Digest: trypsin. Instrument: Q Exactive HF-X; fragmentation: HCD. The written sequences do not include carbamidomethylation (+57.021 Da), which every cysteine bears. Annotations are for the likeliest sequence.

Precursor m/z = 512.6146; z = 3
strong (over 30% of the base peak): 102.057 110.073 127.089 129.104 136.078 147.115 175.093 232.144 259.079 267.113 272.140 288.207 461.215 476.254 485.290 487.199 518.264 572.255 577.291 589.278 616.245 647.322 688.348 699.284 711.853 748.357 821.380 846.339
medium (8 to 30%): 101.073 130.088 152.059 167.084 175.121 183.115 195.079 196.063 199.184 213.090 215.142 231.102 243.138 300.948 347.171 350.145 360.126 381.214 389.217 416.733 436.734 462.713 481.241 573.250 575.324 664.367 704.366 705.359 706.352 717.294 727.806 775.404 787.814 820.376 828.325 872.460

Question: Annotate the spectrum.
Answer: y1 +K 147.12; y4 +GGQ 389.22; y5 +S 476.25; y6 +V 575.32; y7 +E 704.37; y8 +A 775.40; y9 +P 872.46; y9 2+ 436.73; y10 2+ +Y 518.26; b5 664.37; b6 2+ +P 381.21; b7 2+ +A 416.73; y1-H2O 129.10; y1-NH3 130.09; a2 199.18; immonium Q 101.07; immonium E 102.06; immonium H 110.07; immonium Y 136.08

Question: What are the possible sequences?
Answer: ILHHYPAEVSGGQK (prob. 90%)

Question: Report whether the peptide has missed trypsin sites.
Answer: Missed cleavages: none.

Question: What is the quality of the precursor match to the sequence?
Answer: The expected m/z is 512.6037, making the error +21.3 ppm.